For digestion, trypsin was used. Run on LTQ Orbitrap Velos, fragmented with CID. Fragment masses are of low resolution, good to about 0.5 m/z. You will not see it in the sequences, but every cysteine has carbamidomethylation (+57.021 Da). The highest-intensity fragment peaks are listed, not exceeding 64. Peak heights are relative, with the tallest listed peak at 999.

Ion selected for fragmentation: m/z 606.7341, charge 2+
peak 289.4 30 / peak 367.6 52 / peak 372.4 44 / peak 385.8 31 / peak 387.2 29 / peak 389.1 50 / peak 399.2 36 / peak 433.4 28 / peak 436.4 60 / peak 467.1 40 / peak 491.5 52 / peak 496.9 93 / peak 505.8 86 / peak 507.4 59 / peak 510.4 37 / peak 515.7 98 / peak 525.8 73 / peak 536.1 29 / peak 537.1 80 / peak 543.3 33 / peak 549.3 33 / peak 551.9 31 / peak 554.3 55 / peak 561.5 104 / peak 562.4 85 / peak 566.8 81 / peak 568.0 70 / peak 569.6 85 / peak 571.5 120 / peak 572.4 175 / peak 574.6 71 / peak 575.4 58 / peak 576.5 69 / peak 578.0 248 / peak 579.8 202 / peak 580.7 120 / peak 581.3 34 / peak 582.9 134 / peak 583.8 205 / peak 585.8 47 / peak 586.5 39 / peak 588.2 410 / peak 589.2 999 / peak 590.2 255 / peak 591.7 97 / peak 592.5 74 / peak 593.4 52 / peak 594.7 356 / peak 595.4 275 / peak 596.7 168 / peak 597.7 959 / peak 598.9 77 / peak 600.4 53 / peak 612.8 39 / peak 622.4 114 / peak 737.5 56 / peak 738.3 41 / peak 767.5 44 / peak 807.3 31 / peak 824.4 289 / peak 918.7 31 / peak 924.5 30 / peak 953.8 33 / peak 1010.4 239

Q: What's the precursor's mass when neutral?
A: Take the m/z, subtract 1.00728, multiply what remains by 2, and you get 1211.454 Da.

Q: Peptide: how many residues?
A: 11 residues in total.

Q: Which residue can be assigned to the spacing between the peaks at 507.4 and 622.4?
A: It works out to 115.0, which fits aspartate (D) (residue mass 115.0).

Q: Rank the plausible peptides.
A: AMGESDDAM[Oxidation]NR
Conf.: 99%

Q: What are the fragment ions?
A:
289.4  y2
436.4  y3
507.4  y4
622.4  y5
824.4  y7
1010.4  y9
505.8  y9++
571.5  y10++
389.1  b4
924.5  b9
807.3  y7-NH3
496.9  y9-H2O++
597.7  precursor-H2O++

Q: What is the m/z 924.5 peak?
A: The peak at m/z 924.5 is b9: the first 9 residues (AMGESDDAM), charge 1+.

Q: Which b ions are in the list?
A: b4 and b9.